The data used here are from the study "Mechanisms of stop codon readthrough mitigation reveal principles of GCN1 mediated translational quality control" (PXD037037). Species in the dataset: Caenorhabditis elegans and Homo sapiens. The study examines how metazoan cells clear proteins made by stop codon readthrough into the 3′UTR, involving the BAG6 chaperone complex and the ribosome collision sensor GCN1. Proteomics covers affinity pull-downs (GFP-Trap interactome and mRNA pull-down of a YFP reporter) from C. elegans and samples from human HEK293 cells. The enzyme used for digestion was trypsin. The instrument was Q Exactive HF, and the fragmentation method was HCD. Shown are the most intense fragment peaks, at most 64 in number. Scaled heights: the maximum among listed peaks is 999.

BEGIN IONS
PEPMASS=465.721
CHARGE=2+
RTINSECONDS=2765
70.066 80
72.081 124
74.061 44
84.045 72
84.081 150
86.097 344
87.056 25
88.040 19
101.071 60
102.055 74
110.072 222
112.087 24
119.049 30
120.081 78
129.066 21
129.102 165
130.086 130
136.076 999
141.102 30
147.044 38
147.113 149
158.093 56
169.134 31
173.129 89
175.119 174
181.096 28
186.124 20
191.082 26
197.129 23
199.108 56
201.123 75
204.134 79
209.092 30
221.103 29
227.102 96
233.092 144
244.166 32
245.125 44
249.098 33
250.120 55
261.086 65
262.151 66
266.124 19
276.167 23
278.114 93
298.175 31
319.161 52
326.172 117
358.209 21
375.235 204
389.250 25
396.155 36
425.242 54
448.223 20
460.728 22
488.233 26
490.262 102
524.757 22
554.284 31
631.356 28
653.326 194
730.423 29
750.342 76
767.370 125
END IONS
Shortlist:
- YNYDLSR - 0.99
Modifications: none
Intensity explained: 52%
Bonds covered: 6 of 6
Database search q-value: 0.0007
Organism: Caenorhabditis elegans
Observed mass: 929.427 Da
Order not fixed by the main ion series: none
Marked peaks: 136.076 Imm-Y, 86.097 Imm-L/I, 375.235 y3, 653.326 y5, 175.119 y1, 767.370 y6, 490.262 y4, 278.114 b2, 173.129 internal-LS-CO, 750.342 y6-NH3, 201.123 internal-LS, 262.151 y2, 261.086 b2-NH3, 158.093 y1-NH3, 250.120 a2, 245.125 y2-NH3, 87.056 Imm-N, 112.087 Imm-R-NH3, 358.209 y3-NH3, 88.040 Imm-D